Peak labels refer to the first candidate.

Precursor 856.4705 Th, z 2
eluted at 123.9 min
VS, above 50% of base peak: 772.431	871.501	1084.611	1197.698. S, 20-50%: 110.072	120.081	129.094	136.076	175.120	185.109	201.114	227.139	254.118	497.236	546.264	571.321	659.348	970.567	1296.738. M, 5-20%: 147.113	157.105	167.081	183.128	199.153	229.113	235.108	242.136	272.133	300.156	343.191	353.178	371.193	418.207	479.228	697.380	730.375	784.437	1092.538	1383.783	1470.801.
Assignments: 175.120 -> y_1 +R; 418.207 -> y_3 +QD; 546.264 -> y_4 +Q; 659.348 -> y_5 +L; 772.431 -> y_6 +L; 871.501 -> y_7 +V; 970.567 -> y_8 +V; 1084.611 -> y_9 +N; 1197.698 -> y_10 +L; 1383.783 -> y_12 +SV; 784.437 -> y_14++ +PS; 272.133 -> y_2-H2O; 497.236 -> b_6-H2O; 371.193 -> PSSV internal
Best match: GSPSSVLNVVLLQQDR, probability 0.99
Elemental formula: C73H126N22O25; Calculated mass: 1710.9264 Da; Intensity explained: 56%; Protein match: Complement factor H (CFH, A0A8V0YEL1); Protein positions: 694-709; Species: Gallus gallus; Neutral mass: 1710.926 Da; Cleavage: one end was not made by the enzyme

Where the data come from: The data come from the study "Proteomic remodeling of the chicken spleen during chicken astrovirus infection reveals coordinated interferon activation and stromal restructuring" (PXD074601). Sample species: Gallus gallus. Conditions of this sample: strain: specific-pathogen-free White Leghorn; material: spleen; time: 4 days post-infection. Proteins were subjected to digestion with trypsin. Which instrument? Q Exactive.